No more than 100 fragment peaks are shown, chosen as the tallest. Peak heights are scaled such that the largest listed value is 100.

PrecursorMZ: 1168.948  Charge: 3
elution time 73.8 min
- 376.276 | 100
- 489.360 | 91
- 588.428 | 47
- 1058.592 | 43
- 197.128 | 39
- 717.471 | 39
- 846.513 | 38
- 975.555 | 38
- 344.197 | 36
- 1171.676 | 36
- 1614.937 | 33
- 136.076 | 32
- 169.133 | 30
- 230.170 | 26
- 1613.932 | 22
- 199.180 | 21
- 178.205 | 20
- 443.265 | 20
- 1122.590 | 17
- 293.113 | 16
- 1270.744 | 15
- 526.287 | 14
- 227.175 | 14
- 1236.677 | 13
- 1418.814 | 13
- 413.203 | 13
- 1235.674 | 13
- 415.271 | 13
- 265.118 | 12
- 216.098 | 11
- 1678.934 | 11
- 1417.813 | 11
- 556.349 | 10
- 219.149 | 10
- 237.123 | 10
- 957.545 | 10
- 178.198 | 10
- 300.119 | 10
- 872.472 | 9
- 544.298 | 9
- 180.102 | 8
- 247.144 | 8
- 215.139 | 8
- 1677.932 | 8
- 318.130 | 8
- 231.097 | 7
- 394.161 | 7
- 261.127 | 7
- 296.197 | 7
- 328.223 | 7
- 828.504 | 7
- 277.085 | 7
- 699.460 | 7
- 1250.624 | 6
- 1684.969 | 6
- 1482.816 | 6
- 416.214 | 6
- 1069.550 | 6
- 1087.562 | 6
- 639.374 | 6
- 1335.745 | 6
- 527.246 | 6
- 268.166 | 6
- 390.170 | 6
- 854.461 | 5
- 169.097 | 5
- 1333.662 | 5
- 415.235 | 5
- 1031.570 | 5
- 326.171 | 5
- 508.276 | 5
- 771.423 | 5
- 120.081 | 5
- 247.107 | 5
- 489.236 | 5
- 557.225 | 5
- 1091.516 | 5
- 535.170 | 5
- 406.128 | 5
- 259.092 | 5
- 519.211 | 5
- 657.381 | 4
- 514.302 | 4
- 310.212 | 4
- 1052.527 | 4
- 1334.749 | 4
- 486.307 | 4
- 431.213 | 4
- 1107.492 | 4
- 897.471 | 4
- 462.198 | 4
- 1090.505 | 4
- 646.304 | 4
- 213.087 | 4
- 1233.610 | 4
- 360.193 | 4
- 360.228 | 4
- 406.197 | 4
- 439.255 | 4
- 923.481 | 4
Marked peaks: {"376.28": "y1+", "489.36": "y2+", "588.43": "y3+", "717.47": "y4+", "846.51": "y5+", "975.56": "y6+", "1122.59": "y7+", "1235.67": "y8+", "1334.75": "y9+", "1677.93": "y12+", "227.18": "b2+", "328.22": "b3+", "544.30": "b5+", "657.38": "b6+", "771.42": "b7+", "872.47": "b8+", "1087.56": "b10+", "1250.62": "b11+", "699.46": "y4-H2O+", "828.50": "y5-H2O+", "957.55": "y6-H2O+", "1058.59": "y7-CH4SO+", "1171.68": "y8-CH4SO+", "1270.74": "y9-CH4SO+", "1417.81": "y10-CH4SO+", "1613.93": "y12-CH4SO+", "1684.97": "y13-CH4SO+", "310.21": "b3-H2O+", "439.26": "b4-H2O+", "526.29": "b5-H2O+", "639.37": "b6-H2O+", "854.46": "b8-H2O+", "1069.55": "b10-H2O+", "1333.66": "b12-H2O+", "199.18": "a2+", "169.10": "internal AP", "169.13": "internal PV-CO", "197.13": "internal PV", "213.09": "internal TE-H2O", "215.14": "internal IT", "216.10": "internal NT", "219.15": "internal VF-CO", "231.10": "internal TE", "237.12": "internal YT-CO", "247.11": "internal YT-H2O", "247.14": "internal VF", "259.09": "internal EE", "261.13": "internal LM[Oxidation]", "265.12": "internal YT", "268.17": "internal APV", "277.09": "internal M[Oxidation]E", "293.11": "internal YE", "300.12": "internal TES-H2O", "318.13": "internal TES", "344.20": "internal PVF", "360.19": "internal VLM[Oxidation]", "360.23": "internal FVL", "390.17": "internal LM[Oxidation]E", "394.16": "internal TYE", "406.13": "internal M[Oxidation]EE", "406.20": "internal YEI", "415.24": "internal APVF", "416.21": "internal SLNT", "431.21": "internal ITES", "443.27": "internal PVFV", "489.24": "internal VLM[Oxidation]E", "519.21": "internal LM[Oxidation]EE", "535.17": "internal M[Oxidation]EEE", "556.35": "internal PVFVL", "557.23": "internal YTYE", "120.08": "Imm-F", "136.08": "Imm-Y", "230.17": "intact tag", "1236.68": "y8+ 13C", "1335.75": "y9+ 13C", "1418.81": "y10-CH4SO+ 13C", "1614.94": "y12-CH4SO+ 13C", "1678.93": "y12+ 13C"}
Possible peptides:
  IITESLNTSQYTYEIAPVFVLM[Oxidation]EEEVLK[TMT6plex], 99%
Mods: oxidation on M22 and a TMT 6/10/11-plex tag on K28
Share of listed intensity explained: 89%
Backbone bonds with an ion: 18 of 27
From protein: Cysteine sulfinic acid decarboxylase (Csad, Q9DBE0)
Precursor neutral mass: 3503.822 Da

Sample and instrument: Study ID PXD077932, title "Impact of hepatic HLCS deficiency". The sample was prepared from Mus musculus. The sample: run type: fraction series; material: liver; genotype: Hlcs floxed; time: 24 h fasted; tmt mix: eGFP-injected control and iCre-injected Hlcs liver knockout; fraction: 2. The protein sample was treated with trypsin for digestion. For these measurements the instrument was Orbitrap Fusion Lumos and fragmentation was done by HCD.